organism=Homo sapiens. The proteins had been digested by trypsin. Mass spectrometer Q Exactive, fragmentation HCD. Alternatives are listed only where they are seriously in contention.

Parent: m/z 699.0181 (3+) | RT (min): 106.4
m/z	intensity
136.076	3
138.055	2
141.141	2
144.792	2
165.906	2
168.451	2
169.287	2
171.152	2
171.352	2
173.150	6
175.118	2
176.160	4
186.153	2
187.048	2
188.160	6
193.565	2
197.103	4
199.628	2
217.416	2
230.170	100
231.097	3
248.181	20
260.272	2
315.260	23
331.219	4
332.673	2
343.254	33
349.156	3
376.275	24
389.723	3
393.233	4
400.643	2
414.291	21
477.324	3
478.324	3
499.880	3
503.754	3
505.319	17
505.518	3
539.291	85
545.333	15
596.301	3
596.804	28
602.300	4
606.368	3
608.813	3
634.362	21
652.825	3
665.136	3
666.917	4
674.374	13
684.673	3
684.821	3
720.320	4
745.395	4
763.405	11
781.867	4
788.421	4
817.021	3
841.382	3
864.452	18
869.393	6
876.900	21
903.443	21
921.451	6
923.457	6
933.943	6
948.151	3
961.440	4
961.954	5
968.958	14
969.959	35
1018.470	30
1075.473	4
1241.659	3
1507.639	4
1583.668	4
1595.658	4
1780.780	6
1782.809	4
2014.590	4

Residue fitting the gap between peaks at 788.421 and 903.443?
Difference 115.022, in line with aspartate (D) (residue mass 115.027).

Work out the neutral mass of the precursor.
The value is 2094.032 Da, the product of (m/z − 1.00728) and 3.

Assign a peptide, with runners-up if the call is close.
(+229.16)-IAMENDDGRTEEEK(+229.16) (almost certain)

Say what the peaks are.
230.170 -> cleaved tag; 231.097 -> int(TE); 315.260 -> a1; 343.254 -> b1; 376.275 -> y1; 414.291 -> b2; 505.319 -> y2; 539.291 -> y7^2; 545.333 -> b3; 596.804 -> y8^2; 634.362 -> y3; 674.374 -> b4; 745.395 -> y4-18; 763.405 -> y4; 788.421 -> b5; 841.382 -> y12^2; 864.452 -> y5; 876.900 -> y13^2; 903.443 -> b6; 1018.470 -> b7